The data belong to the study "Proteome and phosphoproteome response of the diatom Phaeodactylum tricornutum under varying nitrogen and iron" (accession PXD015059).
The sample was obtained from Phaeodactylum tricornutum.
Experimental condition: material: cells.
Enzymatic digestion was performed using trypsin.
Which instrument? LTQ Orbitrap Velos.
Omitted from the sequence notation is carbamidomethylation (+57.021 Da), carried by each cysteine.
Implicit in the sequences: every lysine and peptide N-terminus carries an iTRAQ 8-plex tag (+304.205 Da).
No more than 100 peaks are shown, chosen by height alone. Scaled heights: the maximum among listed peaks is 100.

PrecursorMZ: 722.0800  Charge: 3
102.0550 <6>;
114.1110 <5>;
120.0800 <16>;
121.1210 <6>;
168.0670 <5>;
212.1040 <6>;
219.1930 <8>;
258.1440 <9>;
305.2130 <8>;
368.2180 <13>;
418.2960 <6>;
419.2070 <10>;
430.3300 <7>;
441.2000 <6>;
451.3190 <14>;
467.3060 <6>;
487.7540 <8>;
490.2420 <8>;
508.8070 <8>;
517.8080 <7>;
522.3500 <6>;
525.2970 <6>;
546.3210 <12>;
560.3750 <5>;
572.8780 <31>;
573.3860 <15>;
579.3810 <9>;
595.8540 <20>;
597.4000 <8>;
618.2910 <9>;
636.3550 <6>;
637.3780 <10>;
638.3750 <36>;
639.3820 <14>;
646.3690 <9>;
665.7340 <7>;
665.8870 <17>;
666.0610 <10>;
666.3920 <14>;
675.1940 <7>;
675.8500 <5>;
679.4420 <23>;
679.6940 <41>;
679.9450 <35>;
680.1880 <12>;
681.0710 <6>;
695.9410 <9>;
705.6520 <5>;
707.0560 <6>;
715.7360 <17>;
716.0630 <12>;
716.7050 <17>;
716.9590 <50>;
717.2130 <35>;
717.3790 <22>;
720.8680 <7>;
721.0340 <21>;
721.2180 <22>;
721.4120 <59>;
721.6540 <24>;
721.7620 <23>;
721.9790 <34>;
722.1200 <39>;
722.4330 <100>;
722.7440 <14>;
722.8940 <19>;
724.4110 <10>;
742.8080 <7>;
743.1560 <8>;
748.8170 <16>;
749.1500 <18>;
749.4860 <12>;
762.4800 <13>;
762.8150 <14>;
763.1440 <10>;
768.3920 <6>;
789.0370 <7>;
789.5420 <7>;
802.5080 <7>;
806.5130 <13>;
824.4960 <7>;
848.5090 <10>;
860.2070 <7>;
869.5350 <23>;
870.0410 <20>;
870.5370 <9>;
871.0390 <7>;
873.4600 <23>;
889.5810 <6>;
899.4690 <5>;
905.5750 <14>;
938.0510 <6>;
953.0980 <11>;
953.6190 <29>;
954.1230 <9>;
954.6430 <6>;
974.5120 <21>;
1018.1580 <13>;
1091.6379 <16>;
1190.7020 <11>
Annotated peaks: 419.2070 y3, 490.2420 y4, 618.2910 y5, 717.3790 y6, 873.4600 y8, 974.5120 y9, 487.7540 y9^2+, 418.2960 b1, 806.5130 b5, 905.5750 b6, 1091.6379 b8, 1190.7020 b9, 102.0550 immonium E, 305.2130 cleaved tag, 114.1110 reporter ion, 121.1210 reporter ion
Match: LALGFVEGVTGVVQAPM(ox)R (prob. 99%)
Modifications: oxidation on M17
Chemical formula: C90[13C]7H162N25[15N]O27S
Monoisotopic mass: 2163.2029 Da
Precursor error: +7.1 ppm
Share of listed intensity explained: 13%
Backbone bonds with an ion: 10 of 17
Residues the ladder does not order: A2-F5, E7-G8, G11-V12, P16-R18